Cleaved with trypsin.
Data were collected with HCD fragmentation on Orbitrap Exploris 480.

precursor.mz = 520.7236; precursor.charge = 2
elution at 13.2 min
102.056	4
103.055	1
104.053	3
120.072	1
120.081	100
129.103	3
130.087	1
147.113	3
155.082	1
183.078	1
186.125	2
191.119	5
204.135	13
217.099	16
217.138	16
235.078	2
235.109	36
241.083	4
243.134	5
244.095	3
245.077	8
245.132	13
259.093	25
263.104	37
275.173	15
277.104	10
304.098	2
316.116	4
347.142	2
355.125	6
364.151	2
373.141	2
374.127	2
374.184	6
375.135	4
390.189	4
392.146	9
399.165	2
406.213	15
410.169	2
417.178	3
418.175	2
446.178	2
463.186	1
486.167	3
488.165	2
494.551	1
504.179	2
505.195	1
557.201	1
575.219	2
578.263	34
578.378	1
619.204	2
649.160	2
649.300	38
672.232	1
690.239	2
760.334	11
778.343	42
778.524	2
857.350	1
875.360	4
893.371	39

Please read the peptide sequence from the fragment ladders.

Precursor (2+) at m/z 520.7236: neutral mass 1039.433 Da.

The y ladder begins at 19.018 (water plus a proton) and is read from the C-terminus:
y1 147.113: +128.095 = K
y2 204.135: +57.022 = G
y3 275.173: +71.038 = A
y4 406.213: +131.040 = M
y6 578.263: +172.050 = tentatively D + G, order unknown
y7 649.300: +71.037 = A
y8 778.343: +129.043 = E
y9 893.371: +115.028 = D
Last y ion to whole peptide (MH+): 147.07 = F

b ladder, starting at 1.007 for a proton, read from the N-terminus:
b2 263.104: +262.097 = tentatively D + F, or M + M, order unknown
b3 392.146: +129.042 = E
b4 463.186: +71.040 = A

So far the sequence reads FDEA[172.050]MAGK, with masses in place of the unread parts.

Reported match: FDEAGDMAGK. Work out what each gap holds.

Gap 172.050 -> GD (172.048)
Peptide mass: 1039.428 Da (calculated).

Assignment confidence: confident, 99%
Annotated peaks: 102.056 imm E, 104.053 imm M, 120.081 imm F, 129.103 y1-H2O, 130.087 y1-NH3, 147.113 y1, 186.125 y2-H2O, 204.135 y2, 235.109 a2, 244.095 int. AGD, 245.077 int. DE, 263.104 b2, 275.173 y3, 304.098 int. GDM, 316.116 int. DEA, 364.151 a3, 375.135 int. AGDM, 392.146 b3, 406.213 y4, 463.186 b4, 578.263 y6, 649.300 y7, 760.334 y8-H2O, 778.343 y8, 875.360 y9-H2O, 893.371 y9